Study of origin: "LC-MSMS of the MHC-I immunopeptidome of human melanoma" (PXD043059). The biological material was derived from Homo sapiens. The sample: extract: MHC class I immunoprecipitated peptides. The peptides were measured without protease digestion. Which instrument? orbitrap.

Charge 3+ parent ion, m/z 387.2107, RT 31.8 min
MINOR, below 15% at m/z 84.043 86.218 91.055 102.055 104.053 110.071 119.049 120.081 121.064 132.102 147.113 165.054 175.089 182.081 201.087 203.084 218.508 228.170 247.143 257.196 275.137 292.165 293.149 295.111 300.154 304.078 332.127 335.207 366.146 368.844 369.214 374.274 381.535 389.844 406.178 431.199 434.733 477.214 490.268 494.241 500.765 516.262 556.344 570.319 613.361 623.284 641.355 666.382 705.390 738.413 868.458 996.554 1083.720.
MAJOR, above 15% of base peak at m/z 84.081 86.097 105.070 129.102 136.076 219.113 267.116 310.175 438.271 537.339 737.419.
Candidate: KYMAEVKKY
Estimated probability: 0.99
Modifications: none | Formula: C54H86N12O14S | Calculated mass: 1158.6107 Da | Precursor mass error: -0.4 ppm | Share of listed intensity explained: 53% | Bond coverage: 8 of 8 | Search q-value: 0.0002 | Organism: Homo sapiens
Explained peaks:
imm. E-H2O 84.04
imm. K-NH3 84.08
imm. E 102.06
imm. M 104.05
imm. Y 136.08
y1 182.08
b2-NH3 275.14
b2 292.17
y2-NH3 293.15
int. AEV 300.15
y2 310.18
int. MAE 332.13
int. YMA 366.15
y6++ 369.21
parent-NH3+++ 381.54
b3-NH3 406.18
y7++ 434.73
y3 438.27
b4-NH3 477.21
b4 494.24
y8++ 516.26
y4 537.34
b5 623.28
y5 666.38
y6 737.42
y7 868.46